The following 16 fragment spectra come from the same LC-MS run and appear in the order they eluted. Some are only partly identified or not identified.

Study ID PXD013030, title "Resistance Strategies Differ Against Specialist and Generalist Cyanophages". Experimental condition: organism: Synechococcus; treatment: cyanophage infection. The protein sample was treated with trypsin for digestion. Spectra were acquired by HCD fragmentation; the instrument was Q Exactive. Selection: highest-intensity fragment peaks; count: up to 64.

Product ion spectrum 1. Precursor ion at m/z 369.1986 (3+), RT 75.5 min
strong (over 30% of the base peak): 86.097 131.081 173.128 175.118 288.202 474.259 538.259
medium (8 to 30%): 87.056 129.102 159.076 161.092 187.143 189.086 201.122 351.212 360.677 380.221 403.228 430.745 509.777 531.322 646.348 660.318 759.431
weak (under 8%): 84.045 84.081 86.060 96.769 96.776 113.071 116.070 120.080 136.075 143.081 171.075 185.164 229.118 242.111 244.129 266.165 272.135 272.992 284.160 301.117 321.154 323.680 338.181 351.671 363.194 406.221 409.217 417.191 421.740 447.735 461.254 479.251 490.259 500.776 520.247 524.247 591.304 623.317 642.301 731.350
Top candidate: SASTLDKDLR
Confidence in the match: high, 99%
Lower-ranked matches: -
Monoisotopic mass: 1104.5775 Da | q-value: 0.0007
Peak labels: y1 +R = 175.118, y2 +L = 288.202, y3 +D = 403.228, y4 +K = 531.322, y4++ = 266.165, y5 +D = 646.348, y5++ = 323.680, y6 +L = 759.431, y6++ = 380.221, y7++ +T = 430.745, y8++ +S = 474.259, y9++ +A = 509.777, b2 +SA = 159.076, y7-H2O++ = 421.740, y9-H2O++ = 500.776, a2 = 131.081, p-H2O+++ = 363.194, int ST-CO = 161.092, int ST-H2O = 171.075, int ST = 189.086, int LD-CO = 201.122, int LD = 229.118, int DK = 244.129, K-NH3 immonium = 84.081, L/I immonium = 86.097

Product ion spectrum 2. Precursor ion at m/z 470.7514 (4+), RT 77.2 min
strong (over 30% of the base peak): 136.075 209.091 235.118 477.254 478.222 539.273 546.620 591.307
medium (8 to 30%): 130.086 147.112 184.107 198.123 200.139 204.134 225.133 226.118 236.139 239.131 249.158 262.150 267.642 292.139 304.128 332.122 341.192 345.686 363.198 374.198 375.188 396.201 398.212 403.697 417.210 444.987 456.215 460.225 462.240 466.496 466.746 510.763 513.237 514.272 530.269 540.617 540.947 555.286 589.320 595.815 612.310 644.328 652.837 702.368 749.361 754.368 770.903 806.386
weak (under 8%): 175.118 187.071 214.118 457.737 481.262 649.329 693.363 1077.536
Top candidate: NKPHVNIGTIGH(cam)VDHGK
Confidence in the match: low, 45%
Lower-ranked matches: NKPHVNIGTIGHVDH(cam)GK, very low, 25%; NKPHVNIGTIGHVD(cam)HGK, very low, 5%
These differ only in where the modification sits.
Peak labels for the first candidate: y1 +K = 147.112, y2 +G = 204.134, y3 +H = 341.192, y4 +D = 456.215, y5 +V = 555.286, y6 +H(cam) = 749.361, y6++ = 375.188, y7 +G = 806.386, y7++ = 403.697, y9++ +TI = 510.763, y10 +G = 1077.536, y10++ = 539.273, y11++ +I = 595.815, y12++ +N = 652.837, y13++ +V = 702.368, y14++ +H = 770.903, y14+++ = 514.272, y15+++ +P = 546.620, y16+++ +K = 589.320, b4 = 477.254, b4++ = 239.131, b6++ +VN = 345.686, b9++ +IGT = 481.262, y1-NH3 = 130.086, y10-H2O++ = 530.269, y12-NH3++ = 644.328, y13-H2O++ = 693.363, b2-H2O = 225.133, b2-NH3 = 226.118, b4-NH3 = 460.225, p-NH3++++ = 466.496, int VN = 214.118, int PH = 235.118, p-NH3++++ isotope = 466.746

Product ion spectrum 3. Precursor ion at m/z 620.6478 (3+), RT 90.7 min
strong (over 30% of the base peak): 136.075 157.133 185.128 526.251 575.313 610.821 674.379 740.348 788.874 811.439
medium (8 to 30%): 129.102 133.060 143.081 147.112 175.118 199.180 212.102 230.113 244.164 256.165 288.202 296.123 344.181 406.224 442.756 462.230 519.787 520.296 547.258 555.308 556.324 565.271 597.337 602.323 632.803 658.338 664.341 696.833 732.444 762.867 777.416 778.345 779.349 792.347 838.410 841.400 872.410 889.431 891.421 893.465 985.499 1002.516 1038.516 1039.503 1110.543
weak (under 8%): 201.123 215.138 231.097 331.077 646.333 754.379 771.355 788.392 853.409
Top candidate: AIVPSGASTGAH(cam)EAHELR
Confidence in the match: very low, 35%
Lower-ranked matches: -
Peak labels: y1 +R = 175.118, y2 +L = 288.202, y6 = 754.379, y11++ = 632.803, y13++ +GA = 696.833, y14++ +S = 740.348, y15++ +P = 788.874, y15+++ = 526.251, y16++ +V = 838.410, b2 +AI = 185.128, a2 = 157.133, int TGA-H2O = 212.102, int TGA = 230.113

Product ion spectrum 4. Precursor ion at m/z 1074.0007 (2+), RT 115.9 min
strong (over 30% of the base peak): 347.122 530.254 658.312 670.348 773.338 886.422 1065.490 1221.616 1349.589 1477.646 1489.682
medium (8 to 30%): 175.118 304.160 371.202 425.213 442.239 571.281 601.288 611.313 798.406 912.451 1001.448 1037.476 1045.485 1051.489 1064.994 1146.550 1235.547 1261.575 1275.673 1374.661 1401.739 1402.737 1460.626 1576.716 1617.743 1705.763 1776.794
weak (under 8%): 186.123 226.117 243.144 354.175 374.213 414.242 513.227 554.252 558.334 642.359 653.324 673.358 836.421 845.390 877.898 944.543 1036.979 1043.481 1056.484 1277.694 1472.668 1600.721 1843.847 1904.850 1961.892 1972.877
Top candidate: (cam)-KGQAEVQNYADIDGAPEER
Confidence in the match: low, 50%
Lower-ranked matches: K(cam)GQAEVQNYADIDGAPEER, low, 40%
These differ only in where the modification sits.
Peak labels for the first candidate: y1 +R = 175.118, y2 +E = 304.160, y4 +PE = 530.254, y5 +A = 601.288, y6 +G = 658.312, y7 +D = 773.338, y8 +I = 886.422, y9 +D = 1001.448, y11 +YA = 1235.547, y12 +N = 1349.589, y13 +Q = 1477.646, y14 +V = 1576.716, y15 +E = 1705.763, y16 +A = 1776.794, y17 +Q = 1904.850, b1 +(cam)-K = 186.123, b2 +G = 243.144, b3 +Q = 371.202, b4 +A = 442.239, b5 +E = 571.281, b6 +V = 670.348, b7 +Q = 798.406, b8 +N = 912.451, b10 +YA = 1146.550, b11 +D = 1261.575, b12 +I = 1374.661, b13 +D = 1489.682, b15 +GA = 1617.743, b17 +PE = 1843.847, b18 +E = 1972.877, y4-NH3 = 513.227, y13-NH3 = 1460.626, b2-NH3 = 226.117, b3-NH3 = 354.175, b4-NH3 = 425.213, b5-NH3 = 554.252, b6-NH3 = 653.324, b13-NH3 = 1472.668, b15-NH3 = 1600.721, a4 = 414.242, p-H2O++ = 1064.994, p-NH3++ = 1065.490

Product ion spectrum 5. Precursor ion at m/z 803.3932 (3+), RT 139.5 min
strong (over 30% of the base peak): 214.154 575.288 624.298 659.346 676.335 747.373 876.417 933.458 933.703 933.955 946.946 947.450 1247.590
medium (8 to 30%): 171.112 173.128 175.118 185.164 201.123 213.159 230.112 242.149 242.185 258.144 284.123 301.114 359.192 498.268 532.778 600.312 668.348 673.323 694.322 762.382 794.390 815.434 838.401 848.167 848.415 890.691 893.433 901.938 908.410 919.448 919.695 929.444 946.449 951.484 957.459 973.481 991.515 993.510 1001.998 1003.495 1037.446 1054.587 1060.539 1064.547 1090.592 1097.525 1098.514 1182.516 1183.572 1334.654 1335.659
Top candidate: no confident match

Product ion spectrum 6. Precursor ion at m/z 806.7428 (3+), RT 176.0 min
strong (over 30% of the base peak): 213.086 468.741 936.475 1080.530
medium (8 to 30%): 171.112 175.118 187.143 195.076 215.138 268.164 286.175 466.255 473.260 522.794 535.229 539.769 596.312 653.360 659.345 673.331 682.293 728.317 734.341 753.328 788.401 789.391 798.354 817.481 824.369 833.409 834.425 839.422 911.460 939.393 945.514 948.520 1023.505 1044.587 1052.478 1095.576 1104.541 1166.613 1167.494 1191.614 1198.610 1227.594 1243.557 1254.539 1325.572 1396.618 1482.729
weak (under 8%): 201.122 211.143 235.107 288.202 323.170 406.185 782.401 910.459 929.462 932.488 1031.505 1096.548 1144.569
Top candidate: no confident match

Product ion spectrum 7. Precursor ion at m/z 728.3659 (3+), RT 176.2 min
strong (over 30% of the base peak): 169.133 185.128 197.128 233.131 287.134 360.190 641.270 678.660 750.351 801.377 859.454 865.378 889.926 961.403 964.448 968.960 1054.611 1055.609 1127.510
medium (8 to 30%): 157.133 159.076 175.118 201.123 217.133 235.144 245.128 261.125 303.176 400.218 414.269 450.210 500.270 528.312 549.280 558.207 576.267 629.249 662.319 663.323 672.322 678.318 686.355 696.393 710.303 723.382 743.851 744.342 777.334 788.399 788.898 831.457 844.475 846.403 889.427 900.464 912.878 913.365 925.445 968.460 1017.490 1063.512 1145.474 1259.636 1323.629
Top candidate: IAVTDPVYPVYVDSNVM(ox)AGR picked at isotope +1
Confidence in the match: high, 99%
Lower-ranked matches: -
Monoisotopic mass: 2181.0776 Da | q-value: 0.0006
Peak labels: y1 +R = 175.118, y3 +AG = 303.176, y4 +M(ox) = 450.210, y5 +V = 549.280, y6 +N = 663.323, y7 +S = 750.351, y8 +D = 865.378, y9 +V = 964.448, y10 +Y = 1127.510, y12 +PV = 1323.629, y12++ = 662.319, y13++ +Y = 743.851, b2 +IA = 185.128, b5 +VTD = 500.270, b7 +PV = 696.393, b8 +Y = 859.454, y7-CH4SO = 686.355, y8-CH4SO = 801.377, y10-CH4SO = 1063.512, y12-CH4SO = 1259.636, a2 = 157.133, a8 = 831.457, int PVY = 360.190

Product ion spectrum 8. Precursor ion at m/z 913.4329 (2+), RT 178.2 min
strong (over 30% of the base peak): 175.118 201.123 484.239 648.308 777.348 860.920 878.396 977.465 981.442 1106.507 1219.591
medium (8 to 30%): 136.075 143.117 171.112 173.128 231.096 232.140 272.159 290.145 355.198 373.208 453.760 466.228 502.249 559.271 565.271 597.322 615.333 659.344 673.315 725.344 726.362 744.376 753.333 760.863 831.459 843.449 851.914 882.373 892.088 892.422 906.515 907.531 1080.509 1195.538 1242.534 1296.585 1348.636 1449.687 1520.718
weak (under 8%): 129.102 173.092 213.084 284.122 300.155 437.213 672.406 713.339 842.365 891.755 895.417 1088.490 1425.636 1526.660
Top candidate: SLATELEVTEGM(cam)AFDR
Confidence in the match: low, 50%
Lower-ranked matches: -
Peak labels: y1 +R = 175.118, y2 +D = 290.145, y3 +F = 437.213, y6 +GM(cam)A = 753.333, y7 +E = 882.373, b2 +SL = 201.123, b3 +A = 272.159, b4 +T = 373.208, b5 +E = 502.249, b6 +L = 615.333, b7 +E = 744.376, b8 +V = 843.449, b4-H2O = 355.198, b5-H2O = 484.239, b6-H2O = 597.322, b7-H2O = 726.362, a2 = 173.128

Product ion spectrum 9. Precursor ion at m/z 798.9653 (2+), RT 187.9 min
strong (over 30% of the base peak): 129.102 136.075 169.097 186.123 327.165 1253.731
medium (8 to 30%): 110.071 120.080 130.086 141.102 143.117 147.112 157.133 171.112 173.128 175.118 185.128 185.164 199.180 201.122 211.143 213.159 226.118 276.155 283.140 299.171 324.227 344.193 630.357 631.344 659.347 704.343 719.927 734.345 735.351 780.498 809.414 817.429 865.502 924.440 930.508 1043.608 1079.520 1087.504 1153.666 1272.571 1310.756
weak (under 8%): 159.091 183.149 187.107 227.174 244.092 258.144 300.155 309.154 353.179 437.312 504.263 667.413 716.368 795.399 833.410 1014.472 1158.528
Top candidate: TGK(cam)PLLIIAEDIEK
Confidence in the match: low, 40%
Lower-ranked matches: (cam)-TGKPLLIIAEDIEK, very low, 35%
These differ only in where the modification sits.
Peak labels for the first candidate: y1 +K = 147.112, y2 +E = 276.155, y4 +DI = 504.263, y6 +AE = 704.343, y7 +I = 817.429, y8 +I = 930.508, y9 +L = 1043.608, y11 +PL = 1253.731, y12++ +K(cam) = 719.927, b3 +TGK(cam) = 344.193, b6 +PLL = 667.413, b7 +I = 780.498, y1-H2O = 129.102, y1-NH3 = 130.086, y2-H2O = 258.144, b3-NH3 = 327.165, int PLL = 324.227, int PLLI = 437.312

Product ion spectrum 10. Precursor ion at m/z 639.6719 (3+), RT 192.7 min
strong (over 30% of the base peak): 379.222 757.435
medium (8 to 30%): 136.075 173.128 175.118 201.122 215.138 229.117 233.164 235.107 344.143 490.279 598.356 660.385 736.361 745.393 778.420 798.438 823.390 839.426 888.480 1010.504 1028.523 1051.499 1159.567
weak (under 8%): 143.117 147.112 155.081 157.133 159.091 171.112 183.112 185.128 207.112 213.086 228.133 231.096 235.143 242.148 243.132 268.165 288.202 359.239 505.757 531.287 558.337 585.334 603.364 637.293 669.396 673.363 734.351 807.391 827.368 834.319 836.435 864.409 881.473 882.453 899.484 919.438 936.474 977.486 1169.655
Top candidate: KELNIAETEMPGLMALR picked at isotope +1
Confidence in the match: high, 99%
Lower-ranked matches: -
Monoisotopic mass: 1914.9907 Da | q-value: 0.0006
Peak labels: y1 +R = 175.118, y2 +L = 288.202, y3 +A = 359.239, y4 +M = 490.279, y5 +L = 603.364, y6 +G = 660.385, y7 +P = 757.435, y7++ = 379.222, y8 +M = 888.480, b5 = 598.356, b6 +A = 669.396, b7 +E = 798.438, b8 +T = 899.484, b9 +E = 1028.523, b10 +M = 1159.567, b8-H2O = 881.473, b8-NH3 = 882.453, b9-H2O = 1010.504, b9-H2O++ = 505.757, int GL-CO = 143.117, int PG = 155.081, int IA-CO = 157.133, int GL = 171.112, int IA = 185.128, int ET-H2O = 213.086, int EL-CO = 215.138, int LN = 228.133, int ET = 231.096, int EL = 243.132, int PGL = 268.165

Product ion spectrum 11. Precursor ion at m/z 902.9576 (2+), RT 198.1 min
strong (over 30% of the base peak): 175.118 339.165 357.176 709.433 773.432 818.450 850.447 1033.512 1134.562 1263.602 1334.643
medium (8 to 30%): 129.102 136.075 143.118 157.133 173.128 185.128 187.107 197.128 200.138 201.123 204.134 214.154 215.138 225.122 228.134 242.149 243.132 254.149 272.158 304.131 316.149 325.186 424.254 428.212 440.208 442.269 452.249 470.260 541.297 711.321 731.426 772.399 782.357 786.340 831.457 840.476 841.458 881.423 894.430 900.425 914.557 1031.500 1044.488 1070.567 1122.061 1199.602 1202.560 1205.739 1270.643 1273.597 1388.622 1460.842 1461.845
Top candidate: ELNIAETEMPGLM(ox)ALR picked at isotope +1
Confidence in the match: medium, 70%
Lower-ranked matches: ELNIAETEMP(ox)GLMALR picked at isotope +1, very low, 30%
These differ only in where the modification sits.
Peak labels for the first candidate: y1 +R = 175.118, y7 = 773.432, y9 +EM = 1033.512, y10 +T = 1134.562, y11 +E = 1263.602, y12 +A = 1334.643, b2 +EL = 243.132, b3 +N = 357.176, b4 +I = 470.260, b5 +A = 541.297, b8 +ETE = 900.425, y7-CH4SO = 709.433, y8-CH4SO = 840.476, y10-CH4SO = 1070.567, y11-CH4SO = 1199.602, y12-CH4SO = 1270.643, b2-H2O = 225.122, b3-H2O = 339.165, b4-H2O = 452.249, a2 = 215.138, int NIAE = 428.212

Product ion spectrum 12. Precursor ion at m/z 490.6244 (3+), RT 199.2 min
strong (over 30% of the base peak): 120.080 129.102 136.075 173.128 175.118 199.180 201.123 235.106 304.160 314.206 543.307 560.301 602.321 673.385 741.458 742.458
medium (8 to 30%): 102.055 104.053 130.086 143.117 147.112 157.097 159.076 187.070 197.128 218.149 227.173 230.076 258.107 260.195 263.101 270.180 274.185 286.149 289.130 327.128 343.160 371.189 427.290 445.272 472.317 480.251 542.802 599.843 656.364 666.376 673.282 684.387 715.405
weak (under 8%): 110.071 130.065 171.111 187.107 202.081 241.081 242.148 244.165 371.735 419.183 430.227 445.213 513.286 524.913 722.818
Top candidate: TVLIQELIN(deam)NIAK
Confidence in the match: fairly high, 90%
Lower-ranked matches: TVLIQELINN(deam)IAK, very low, 10%
These differ only in where the modification sits.
Monoisotopic mass: 1468.8501 Da | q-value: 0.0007
Peak labels for the first candidate: y1 +K = 147.112, y2 +A = 218.149, y4 +NI = 445.272, y5 +N(deam) = 560.301, y6 +I = 673.385, b2 +TV = 201.123, b3 +L = 314.206, b4 +I = 427.290, b6 +QE = 684.387, y1-H2O = 129.102, y1-NH3 = 130.086, y6-NH3 = 656.364, y9-H2O++ = 513.286, b6-H2O = 666.376, a2 = 173.128, int IN(deam)N = 343.160, int IQE = 371.189, E immonium = 102.055

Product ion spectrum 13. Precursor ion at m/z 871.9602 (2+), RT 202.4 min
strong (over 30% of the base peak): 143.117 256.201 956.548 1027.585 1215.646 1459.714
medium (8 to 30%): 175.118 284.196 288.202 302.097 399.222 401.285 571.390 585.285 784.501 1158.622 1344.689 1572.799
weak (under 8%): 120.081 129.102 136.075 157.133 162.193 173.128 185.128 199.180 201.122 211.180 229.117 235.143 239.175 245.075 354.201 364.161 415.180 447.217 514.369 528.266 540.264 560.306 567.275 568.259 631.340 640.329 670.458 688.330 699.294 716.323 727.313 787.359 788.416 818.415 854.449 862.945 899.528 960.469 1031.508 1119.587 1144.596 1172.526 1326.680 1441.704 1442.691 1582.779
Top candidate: (cam)-LLDEGMAGDNVGLLLR
Confidence in the match: low, 40%
Lower-ranked matches: -
Peak labels: y1 +R = 175.118, y2 +L = 288.202, y3 +L = 401.285, y4 +L = 514.369, y5 +G = 571.390, y6 +V = 670.458, y7 +N = 784.501, y8 +D = 899.528, y9 +G = 956.548, y10 +A = 1027.585, y11 +M = 1158.622, y12 +G = 1215.646, y13 +E = 1344.689, y14 +D = 1459.714, y15 +L = 1572.799, b2 +(cam)-LL = 284.196, b3 +D = 399.222, b4 +E = 528.266, b5 +G = 585.285, b6 +M = 716.323, b7 +A = 787.359, b11 = 1172.526, y13-H2O = 1326.680, y14-H2O = 1441.704, y14-NH3 = 1442.691, b5-H2O = 567.275, a1 = 143.117, a2 = 256.201, a6 = 688.330, p-H2O++ = 862.945, int LD-CO = 201.122, int LD = 229.117, int DE = 245.075, int DEG = 302.097, int LDEG = 415.180

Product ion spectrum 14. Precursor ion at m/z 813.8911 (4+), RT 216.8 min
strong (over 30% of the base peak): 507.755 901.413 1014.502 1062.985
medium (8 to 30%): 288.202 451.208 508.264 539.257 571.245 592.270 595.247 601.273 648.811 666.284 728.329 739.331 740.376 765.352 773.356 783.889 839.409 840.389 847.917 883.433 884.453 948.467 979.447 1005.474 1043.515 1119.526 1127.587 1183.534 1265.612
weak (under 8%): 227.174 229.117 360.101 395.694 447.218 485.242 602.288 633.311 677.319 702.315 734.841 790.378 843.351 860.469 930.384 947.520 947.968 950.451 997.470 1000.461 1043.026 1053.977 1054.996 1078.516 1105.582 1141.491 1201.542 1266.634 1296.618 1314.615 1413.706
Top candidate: SNSHIYAQLIDDEAQSTLC(cam)SASTLDKDLR picked at isotope +1
Confidence in the match: high, 99%
Lower-ranked matches: -
Monoisotopic mass: 3250.5412 Da | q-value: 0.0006
Peak labels: y2 +LR = 288.202, y7 = 860.469, y8 +S = 947.520, y10 +SA = 1105.582, y11 +C(cam) = 1265.612, y11++ = 633.311, y13++ +TL = 740.376, y14++ +S = 783.889, y15++ +Q = 847.917, y16++ +A = 883.433, y17++ +E = 947.968, y18++ +D = 1005.474, y19++ +D = 1062.985, y20++ +I = 1119.526, y25++ = 1413.706, b5 = 539.257, b6 +Y = 702.315, b7 +A = 773.356, b8 +Q = 901.413, b8++ = 451.208, b9 +L = 1014.502, b9++ = 507.755, b10 +I = 1127.587, b26+++ = 950.451, y15-NH3++ = 839.409, y19-H2O++ = 1053.977, y23-H2O++ = 1266.634, b9-NH3 = 997.470, b13-H2O++ = 734.841, int LI = 227.174, int ID = 229.117, int DDE = 360.101, y17++ isotope = 948.467

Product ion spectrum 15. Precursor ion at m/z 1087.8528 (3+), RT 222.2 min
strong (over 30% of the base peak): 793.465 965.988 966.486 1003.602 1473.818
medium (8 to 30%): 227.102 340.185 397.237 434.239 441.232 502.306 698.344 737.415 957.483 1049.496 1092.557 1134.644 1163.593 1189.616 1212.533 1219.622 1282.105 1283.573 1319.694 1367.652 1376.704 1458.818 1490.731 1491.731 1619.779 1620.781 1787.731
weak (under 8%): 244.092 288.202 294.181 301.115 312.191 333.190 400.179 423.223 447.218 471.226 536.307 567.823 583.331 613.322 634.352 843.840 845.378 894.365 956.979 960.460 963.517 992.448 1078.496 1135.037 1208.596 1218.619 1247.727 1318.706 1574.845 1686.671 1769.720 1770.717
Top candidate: VGAGDQGIM(ox)FGYAC(cam)NETPELMPLPISLAHR picked at isotope +1
Confidence in the match: fairly high, 90%
Lower-ranked matches: -
Monoisotopic mass: 3259.5464 Da | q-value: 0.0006
Peak labels: y5 = 583.331, y7 +PI = 793.465, y7++ = 397.237, y9 +PL = 1003.602, y9++ = 502.306, y10 +M = 1134.644, y10++ = 567.823, y11 +L = 1247.727, y13 +PE = 1473.818, y13++ = 737.415, y21++ = 1208.596, y22++ +M(ox) = 1282.105, b5 = 400.179, b8 +QGI = 698.344, b9 +M(ox) = 845.378, b10 +F = 992.448, b12 +GY = 1212.533, b13 +A = 1283.573, b16 +C(cam)NE = 1686.671, b17 +T = 1787.731, b17-H2O = 1769.720, b17-NH3 = 1770.717, int AGD = 244.092, int GDQ = 301.115, int PEL = 340.185, int TPEL = 441.232, int PELM = 471.226

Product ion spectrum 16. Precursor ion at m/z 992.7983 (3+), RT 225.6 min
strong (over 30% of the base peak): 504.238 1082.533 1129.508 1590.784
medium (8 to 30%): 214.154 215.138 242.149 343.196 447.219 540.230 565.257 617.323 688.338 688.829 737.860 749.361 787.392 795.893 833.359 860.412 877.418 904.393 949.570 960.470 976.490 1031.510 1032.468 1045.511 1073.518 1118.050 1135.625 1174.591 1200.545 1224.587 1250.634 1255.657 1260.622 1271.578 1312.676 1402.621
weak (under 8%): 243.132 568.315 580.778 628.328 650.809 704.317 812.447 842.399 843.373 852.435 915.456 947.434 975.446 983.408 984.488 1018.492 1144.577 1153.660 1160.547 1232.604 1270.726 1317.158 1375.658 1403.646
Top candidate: QIEDAFGVSAAASAGVVMAAPGAAGGGDAAEEK picked at isotope +1
Confidence in the match: fairly high, 90%
Lower-ranked matches: -
Monoisotopic mass: 2974.3978 Da | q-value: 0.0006
Peak labels: y9 = 833.359, y10 +A = 904.393, y11 +A = 975.446, y12 +G = 1032.468, y13 +P = 1129.508, y13++ = 565.257, y14 +A = 1200.545, y15 +A = 1271.578, y16 +M = 1402.621, b2 +QI = 242.149, b6 = 704.317, b8 +GV = 860.412, b9 +S = 947.434, b10 +A = 1018.492, b12 +AA = 1160.547, b15 +SAG = 1375.658, b5-NH3 = 540.230, b8-H2O = 842.399, b8-NH3 = 843.373, a2 = 214.154, a3 = 343.196